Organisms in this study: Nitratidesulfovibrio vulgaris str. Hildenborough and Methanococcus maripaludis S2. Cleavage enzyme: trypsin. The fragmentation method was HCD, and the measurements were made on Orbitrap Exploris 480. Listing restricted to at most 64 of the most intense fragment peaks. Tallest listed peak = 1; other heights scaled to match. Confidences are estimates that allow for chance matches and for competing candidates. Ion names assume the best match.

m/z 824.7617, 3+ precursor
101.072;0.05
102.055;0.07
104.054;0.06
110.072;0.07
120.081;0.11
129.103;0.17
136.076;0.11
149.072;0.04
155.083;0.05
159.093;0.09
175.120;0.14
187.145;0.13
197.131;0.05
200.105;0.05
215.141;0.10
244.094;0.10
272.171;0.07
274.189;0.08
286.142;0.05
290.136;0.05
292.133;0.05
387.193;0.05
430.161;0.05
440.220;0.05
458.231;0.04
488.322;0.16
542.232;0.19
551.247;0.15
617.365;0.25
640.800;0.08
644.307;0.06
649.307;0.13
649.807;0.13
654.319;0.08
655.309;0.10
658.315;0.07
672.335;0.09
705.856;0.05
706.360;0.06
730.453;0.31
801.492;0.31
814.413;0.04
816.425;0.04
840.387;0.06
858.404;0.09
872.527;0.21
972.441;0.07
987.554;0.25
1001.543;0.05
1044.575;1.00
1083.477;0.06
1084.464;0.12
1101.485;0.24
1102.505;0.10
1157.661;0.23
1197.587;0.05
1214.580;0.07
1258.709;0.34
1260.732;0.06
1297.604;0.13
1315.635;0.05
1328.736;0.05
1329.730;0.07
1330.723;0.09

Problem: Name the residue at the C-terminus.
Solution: Arginine, symbol R.

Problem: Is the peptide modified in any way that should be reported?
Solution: No.

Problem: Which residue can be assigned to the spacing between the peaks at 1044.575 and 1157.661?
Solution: Peak-to-peak difference 113.086; matches leucine or isoleucine (L/I), residue mass 113.084.

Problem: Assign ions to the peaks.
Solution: {"y1+": 175.120, "y2+": 274.189, "y4+": 488.322, "y5+": 617.365, "y6+": 730.453, "y7+": 801.492, "y8+": 872.527, "y9+": 987.554, "y10+": 1044.575, "y11+": 1157.661, "y12+": 1258.709, "b2+": 200.105, "b7+": 672.335, "b9+": 858.404, "b10+": 972.441, "b11+": 1101.485, "b12+": 1214.580, "b13+": 1315.635, "b6-NH3+": 542.232, "b7-H2O+": 654.319, "b7-NH3+": 655.309, "b9-H2O+": 840.387, "b11-H2O+": 1083.477, "b11-NH3+": 1084.464, "b13-H2O+": 1297.604, "a1+": 101.072, "int. IT-CO": 187.145, "int. IT-H2O": 197.131, "int. IT": 215.141, "int. EN": 244.094, "int. IGD": 286.142, "int. TIGD": 387.193, "int. GENE": 430.161, "int. NEIT": 458.231, "Imm-E": 102.055}

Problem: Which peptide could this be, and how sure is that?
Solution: QATSNGLGENEITIGDAAIETLVR, 99%